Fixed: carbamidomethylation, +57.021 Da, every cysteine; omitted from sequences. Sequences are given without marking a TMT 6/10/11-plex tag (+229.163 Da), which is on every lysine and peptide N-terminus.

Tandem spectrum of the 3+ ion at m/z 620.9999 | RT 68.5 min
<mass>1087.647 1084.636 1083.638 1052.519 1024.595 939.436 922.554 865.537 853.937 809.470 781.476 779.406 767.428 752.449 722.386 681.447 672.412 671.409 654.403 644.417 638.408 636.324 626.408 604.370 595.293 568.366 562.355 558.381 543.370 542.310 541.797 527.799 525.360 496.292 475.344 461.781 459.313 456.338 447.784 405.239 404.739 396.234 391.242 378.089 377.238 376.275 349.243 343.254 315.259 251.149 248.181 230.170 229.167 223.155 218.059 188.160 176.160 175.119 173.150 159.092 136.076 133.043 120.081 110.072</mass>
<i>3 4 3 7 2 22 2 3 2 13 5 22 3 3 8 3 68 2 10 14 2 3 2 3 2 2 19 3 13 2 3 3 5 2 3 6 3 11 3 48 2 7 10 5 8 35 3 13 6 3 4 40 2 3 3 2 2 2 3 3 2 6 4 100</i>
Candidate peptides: {"ILSEHLCGCWK": "99%"}
PTMs: only the fixed ones; Calculated monoisotopic mass: 1859.9792 Da; Mass error: -0.7 ppm; Explained intensity: 83%; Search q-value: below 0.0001; Observed mass: 1859.978 Da; Residues the ladder does not order: none
Matched peaks: 110.07 is Imm-H, 133.04 is Imm-C(cam), 159.09 is Imm-W, 218.06 is internal-CG, 223.16 is internal-HL-28, 230.17 is intact tag, 251.15 is internal-HL, 315.26 is a1, 343.25 is b1, 376.28 is y1, 378.09 is internal-CGC, 396.23 is b5-18^2, 405.24 is b5^2, 456.34 is b2, 461.78 is b6^2, 525.36 is b3-18, 541.80 is b7^2, 543.37 is b3, 562.36 is y2, 595.29 is y7^2, 644.42 is a4, 654.40 is b4-18, 672.41 is b4, 722.39 is y3, 779.41 is y4, 781.48 is a5, 809.47 is b5, 922.55 is b6, 939.44 is y5, 1052.52 is y6

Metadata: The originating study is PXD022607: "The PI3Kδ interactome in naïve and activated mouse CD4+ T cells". Sample: Mus musculus. Experimental condition: material: CD4+ T cell blasts; extract: streptavidin affinity purification; mixed: p110δ-AviTag vs control pull-down, unstimulated vs TCR-stimulated. Cleaved with trypsin. Note that the data were acquired on Q Exactive Plus with HCD fragmentation.